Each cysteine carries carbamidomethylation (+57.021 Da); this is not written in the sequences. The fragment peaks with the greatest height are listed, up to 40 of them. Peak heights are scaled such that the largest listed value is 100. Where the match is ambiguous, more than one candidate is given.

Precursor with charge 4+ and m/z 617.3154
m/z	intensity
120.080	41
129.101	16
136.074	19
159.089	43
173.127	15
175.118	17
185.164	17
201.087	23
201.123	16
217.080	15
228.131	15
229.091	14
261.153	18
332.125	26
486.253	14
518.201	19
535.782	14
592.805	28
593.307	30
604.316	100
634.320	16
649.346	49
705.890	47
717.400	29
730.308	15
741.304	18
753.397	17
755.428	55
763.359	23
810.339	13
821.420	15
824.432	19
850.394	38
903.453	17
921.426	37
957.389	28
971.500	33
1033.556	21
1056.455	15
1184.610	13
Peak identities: {"y1 +R": 175.12, "y6": 753.40, "y7 +A": 824.43, "y8 +F": 971.50, "y8(2+)": 486.25, "y9(2+) +V": 535.78, "y10 +N": 1184.61, "y10(2+)": 592.81, "y11(2+) +L": 649.35, "y12(2+) +L": 705.89, "y13(2+) +V": 755.43, "b7": 741.30, "b9 +SE": 957.39, "b10 +V": 1056.46, "b8-H2O": 810.34, "internal SE": 217.08, "internal LN": 228.13, "imm F": 120.08, "y10(2+) iso1": 593.31}
Peptide: HVNTSSDSEVLLNVFAHELAQR
Confidence: 90%
Modified residues: none
Precursor mass error: +1.1 ppm
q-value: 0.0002
Measured neutral mass: 2465.232 Da
Stretches of unproven order: H1-D7, S8-E9, H17-Q21

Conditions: Enzymatic digestion was performed using trypsin. Which instrument and fragmentation? Orbitrap Exploris 480 and HCD.